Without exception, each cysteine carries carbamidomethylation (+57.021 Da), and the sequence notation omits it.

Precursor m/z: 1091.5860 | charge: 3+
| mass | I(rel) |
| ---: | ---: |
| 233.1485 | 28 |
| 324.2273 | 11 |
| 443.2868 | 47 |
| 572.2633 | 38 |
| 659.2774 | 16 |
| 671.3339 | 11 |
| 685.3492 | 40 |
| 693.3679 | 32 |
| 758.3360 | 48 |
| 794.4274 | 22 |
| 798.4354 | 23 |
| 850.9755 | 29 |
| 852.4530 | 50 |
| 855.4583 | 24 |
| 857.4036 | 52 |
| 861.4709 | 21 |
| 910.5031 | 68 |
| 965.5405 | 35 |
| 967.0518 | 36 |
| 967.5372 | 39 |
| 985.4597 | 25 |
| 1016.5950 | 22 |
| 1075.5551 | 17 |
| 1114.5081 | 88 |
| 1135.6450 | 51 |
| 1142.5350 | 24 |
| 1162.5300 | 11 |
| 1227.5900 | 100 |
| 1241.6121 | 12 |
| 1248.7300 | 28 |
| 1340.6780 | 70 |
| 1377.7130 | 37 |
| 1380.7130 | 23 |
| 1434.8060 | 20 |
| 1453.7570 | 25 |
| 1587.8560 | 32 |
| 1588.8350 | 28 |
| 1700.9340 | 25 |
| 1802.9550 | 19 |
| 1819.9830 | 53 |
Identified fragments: y2 233.1485; y4 443.2868; y8 852.4530; y9 965.5405; y11 1135.6450; y12 1248.7300; y18 1819.9830; y18²⁺ 910.5031; y19²⁺ 967.0518; b6 758.3360; b7 857.4036; b8 985.4597; b9 1114.5081; b10 1227.5900; b11 1340.6780; b12 1453.7570; y18-NH3 1802.9550; internal ILP 324.2273; internal PSTTGQ 572.2633
Interpretation: VVWDEEVQELILPSTTGQLGILSNHAPLLT (90%)
Formula: C148H238N36O47
Calculated monoisotopic mass: 3271.7340 Da
Precursor mass error: +0.7 ppm
Matched intensity: 63%
Backbone bonds with an ion: 13 of 29
Source protein: ATP synthase epsilon chain (atpC, P26533)
Protein's organism: Synechocystis sp.
Cleavage: one end was not made by the enzyme

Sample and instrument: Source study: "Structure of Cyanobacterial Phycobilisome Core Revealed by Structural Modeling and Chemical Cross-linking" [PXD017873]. The sample material stems from Synechocystis sp. PCC 6803 substr. GT-S. The study aims to model the structure of the cyanobacterial phycobilisome core and its coupling to the photosystems. Isolated phycobilisome core preparations were cross-linked with an isotope-coded cross-linker, and the cross-links were identified by mass spectrometry. The cross-link restraints were combined with homology modeling. The sample: treatment: BS3 chemical cross-linking. The protease used was trypsin. Tandem mass spectra were obtained on Q Exactive HF.